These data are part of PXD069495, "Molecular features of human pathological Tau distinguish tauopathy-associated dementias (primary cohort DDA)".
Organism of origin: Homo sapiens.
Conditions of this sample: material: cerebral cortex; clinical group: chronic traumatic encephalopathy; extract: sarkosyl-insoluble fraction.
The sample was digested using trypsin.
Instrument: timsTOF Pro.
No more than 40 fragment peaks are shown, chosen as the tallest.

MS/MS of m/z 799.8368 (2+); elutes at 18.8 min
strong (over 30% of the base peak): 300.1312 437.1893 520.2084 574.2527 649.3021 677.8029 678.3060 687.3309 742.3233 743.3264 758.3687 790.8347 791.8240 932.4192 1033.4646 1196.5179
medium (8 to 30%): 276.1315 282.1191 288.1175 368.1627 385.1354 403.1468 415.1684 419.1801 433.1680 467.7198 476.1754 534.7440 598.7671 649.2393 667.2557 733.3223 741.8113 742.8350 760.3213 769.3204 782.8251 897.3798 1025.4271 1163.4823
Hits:
1. DEGTYTC[Propionamide]ALHHSGH, 0.99
Mods: propionamide on C7; Calculated monoisotopic mass: 1597.6580 Da; Mass error: +0.7 ppm; Bonds covered: 10 of 13; Protein's organism: Homo sapiens; Residues the ladder does not order: G3-T4, S12-H14
Assignments:
  300.13 y3
  437.19 y4
  574.25 y5
  687.33 y6
  758.37 y7
  932.42 y8
  1033.46 y9
  1196.52 y10
  598.77 y10(2+)
  677.80 y12(2+)
  742.32 y13(2+)
  403.15 b4
  667.26 b6
  1025.43 b9
  282.12 y3-18
  419.18 y4-18
  733.32 y13-18(2+)
  385.14 b4-18
  649.24 b6-18
  790.83 prec-18(2+)
  288.12 internal EGT
  678.31 y12(2+) 13C